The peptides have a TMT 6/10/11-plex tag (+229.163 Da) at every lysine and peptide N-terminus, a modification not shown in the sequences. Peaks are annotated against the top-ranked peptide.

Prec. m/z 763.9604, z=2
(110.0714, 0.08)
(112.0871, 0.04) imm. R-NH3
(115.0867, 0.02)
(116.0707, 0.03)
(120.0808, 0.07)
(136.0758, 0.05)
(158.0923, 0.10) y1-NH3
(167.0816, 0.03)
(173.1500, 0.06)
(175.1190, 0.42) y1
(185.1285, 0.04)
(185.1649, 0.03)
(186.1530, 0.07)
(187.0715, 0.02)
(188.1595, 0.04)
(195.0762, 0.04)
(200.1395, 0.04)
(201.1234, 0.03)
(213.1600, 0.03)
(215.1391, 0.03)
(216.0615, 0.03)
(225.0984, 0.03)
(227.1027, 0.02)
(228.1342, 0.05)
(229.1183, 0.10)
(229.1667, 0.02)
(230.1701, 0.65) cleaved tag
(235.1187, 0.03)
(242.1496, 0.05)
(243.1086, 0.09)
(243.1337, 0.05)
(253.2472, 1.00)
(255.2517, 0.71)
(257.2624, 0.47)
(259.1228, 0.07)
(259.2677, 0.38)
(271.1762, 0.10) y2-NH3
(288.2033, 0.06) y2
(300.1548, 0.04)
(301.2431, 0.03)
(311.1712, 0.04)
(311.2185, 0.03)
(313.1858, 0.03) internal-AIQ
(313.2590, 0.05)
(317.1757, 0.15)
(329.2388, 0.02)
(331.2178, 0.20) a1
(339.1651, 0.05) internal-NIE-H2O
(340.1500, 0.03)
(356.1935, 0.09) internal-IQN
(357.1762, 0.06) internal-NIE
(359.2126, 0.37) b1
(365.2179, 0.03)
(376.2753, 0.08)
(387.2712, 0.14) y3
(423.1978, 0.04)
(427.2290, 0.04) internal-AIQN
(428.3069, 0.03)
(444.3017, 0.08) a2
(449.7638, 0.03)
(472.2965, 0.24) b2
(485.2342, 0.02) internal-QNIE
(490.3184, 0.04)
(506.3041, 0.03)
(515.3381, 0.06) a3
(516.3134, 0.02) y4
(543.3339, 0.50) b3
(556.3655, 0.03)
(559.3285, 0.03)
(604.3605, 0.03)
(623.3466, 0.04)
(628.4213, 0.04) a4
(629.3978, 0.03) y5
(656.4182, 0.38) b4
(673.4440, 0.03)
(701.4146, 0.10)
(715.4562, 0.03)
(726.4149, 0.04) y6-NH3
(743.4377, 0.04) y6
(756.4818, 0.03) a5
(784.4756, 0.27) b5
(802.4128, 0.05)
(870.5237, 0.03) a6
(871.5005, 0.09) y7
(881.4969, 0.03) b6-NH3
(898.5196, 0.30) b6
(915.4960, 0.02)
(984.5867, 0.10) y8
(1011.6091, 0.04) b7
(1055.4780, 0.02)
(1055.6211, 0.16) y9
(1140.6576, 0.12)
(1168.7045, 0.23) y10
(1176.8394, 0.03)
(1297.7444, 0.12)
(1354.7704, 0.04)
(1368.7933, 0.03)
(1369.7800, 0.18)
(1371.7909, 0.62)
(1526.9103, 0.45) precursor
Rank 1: ELAIQNIEVLR
How sure: 99%
Mods: only the fixed ones; Mass error: +2.1 ppm; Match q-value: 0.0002

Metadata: Sample species: Lathyrus oleraceus subsp. oleraceus. Sample conditions: material: seed protein isolate. The peptides come from proteins digested with trypsin. Data acquired on Q Exactive.